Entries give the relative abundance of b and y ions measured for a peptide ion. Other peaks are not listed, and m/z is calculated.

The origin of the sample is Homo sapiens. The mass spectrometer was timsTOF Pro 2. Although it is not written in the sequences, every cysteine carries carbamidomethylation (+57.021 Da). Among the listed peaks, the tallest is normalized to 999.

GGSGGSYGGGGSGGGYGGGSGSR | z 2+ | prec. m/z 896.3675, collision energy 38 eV
- 259.104 <999> "b4"
- 316.125 <348> "b5"
- 406.204 <863> "y4"
- 463.226 <757> "y5"
- 520.247 <772> "y6"
- 566.221 <363> "b7"
- 577.269 <969> "y7"
- 623.242 <484> "b8"
- 680.263 <409> "b9"
- 737.285 <908> "b10"
- 740.332 <379> "y8"
- 794.306 <454> "b11"
- 797.354 <741> "y9"
- 854.375 <333> "y10"
- 911.397 <409> "y11"
- 938.360 <379> "b13"
- 998.429 <151> "y12"
- 1055.450 <681> "y13"
- 1112.472 <833> "y14"
- 1169.493 <696> "y15"
- 1215.466 <923> "b16"
- 1226.515 <696> "y16"
- 1272.488 <318> "b17"
- 1389.578 <166> "y17"
- 1473.562 <197> "b20"
- 1533.631 <318> "y19"

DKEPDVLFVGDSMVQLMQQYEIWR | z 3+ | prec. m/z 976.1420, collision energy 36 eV
- 361.198 <999> "y2"
- 373.172 <238> "b3"
- 383.698 <202> "y5²⁺"
- 472.740 <190> "b8²⁺"
- 474.282 <547> "y3"
- 511.756 <274> "y7²⁺"
- 550.785 <208> "b10²⁺"
- 577.277 <285> "y8²⁺"
- 585.251 <137> "b5"
- 603.325 <446> "y4"
- 633.819 <232> "y9²⁺"
- 651.814 <380> "b12²⁺"
- 684.320 <416> "b6"
- 697.848 <238> "y10²⁺"
- 717.334 <149> "b13²⁺"
- 766.388 <422> "y5"
- 766.869 <297> "b14²⁺"
- 797.404 <357> "b7"
- 830.898 <488> "b15²⁺"
- 887.440 <238> "b16²⁺"
- 894.447 <315> "y6"
- 913.932 <339> "y14²⁺"
- 942.443 <184> "y15²⁺"
- 944.472 <428> "b8"
- 952.960 <238> "b17²⁺"
- 991.977 <143> "y16²⁺"
- 1016.990 <161> "b18²⁺"
- 1022.505 <369> "y7"
- 1043.541 <232> "b9"
- 1081.019 <232> "b19²⁺"
- 1100.562 <226> "b10"
- 1153.546 <529> "y8"
- 1162.551 <202> "b20²⁺"
- 1171.587 <327> "y19²⁺"
- 1215.589 <59> "b11"
- 1227.072 <137> "b21²⁺"
- 1229.101 <226> "y20²⁺"
- 1266.630 <357> "y9"
- 1277.627 <65> "y21²⁺"
- 1283.614 <190> "b22²⁺"
- 1302.621 <59> "b12"
- 1376.653 <256> "b23²⁺"
- 1394.688 <77> "y10"
- 1433.662 <59> "b13"
- 1493.757 <339> "y11"
- 1532.730 <125> "b14"
- 1624.797 <59> "y12"
- 1660.789 <59> "b15"

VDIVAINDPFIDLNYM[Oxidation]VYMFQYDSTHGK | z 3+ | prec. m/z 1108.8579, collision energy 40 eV
- 328.187 <843> "b3"
- 341.193 <895> "y3"
- 427.255 <661> "b4"
- 498.292 <714> "b5"
- 529.273 <753> "y5"
- 607.269 <311> "y10²⁺"
- 611.376 <597> "b6"
- 644.300 <285> "y6"
- 688.801 <649> "y11²⁺"
- 840.446 <130> "b8"
- 893.384 <376> "y14²⁺"
- 935.422 <156> "y8"
- 1006.948 <143> "y16²⁺"
- 1064.461 <143> "y17²⁺"
- 1213.531 <350> "y10"
- 1243.064 <571> "y20²⁺"
- 1300.577 <298> "y21²⁺"
- 1357.599 <298> "y22²⁺"
- 1376.594 <597> "y11"
- 1414.141 <363> "y23²⁺"
- 1449.659 <804> "y24²⁺"
- 1499.193 <999> "y25²⁺"

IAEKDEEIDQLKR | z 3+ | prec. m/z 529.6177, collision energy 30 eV
- 208.653 <22> "y3²⁺"
- 272.682 <108> "y4²⁺"
- 303.214 <134> "y2"
- 314.171 <28> "b3"
- 330.195 <385> "y5²⁺"
- 386.737 <136> "y6²⁺"
- 408.193 <50> "b7²⁺"
- 416.298 <416> "y3"
- 442.266 <127> "b4"
- 451.259 <228> "y7²⁺"
- 515.780 <194> "y8²⁺"
- 522.248 <62> "b9²⁺"
- 544.357 <999> "y4"
- 557.293 <151> "b5"
- 573.293 <168> "y9²⁺"
- 637.341 <629> "y10²⁺"
- 659.383 <885> "y5"
- 686.336 <226> "b6"
- 701.862 <123> "y11²⁺"
- 706.867 <22> "b12²⁺"
- 737.381 <355> "y12²⁺"
- 772.468 <291> "y6"
- 815.378 <299> "b7"
- 901.510 <265> "y7"
- 1030.553 <97> "y8"
- 1043.489 <149> "b9"
- 1145.580 <385> "y9"
- 1171.548 <90> "b10"
- 1273.675 <43> "y10"
- 1402.717 <24> "y11"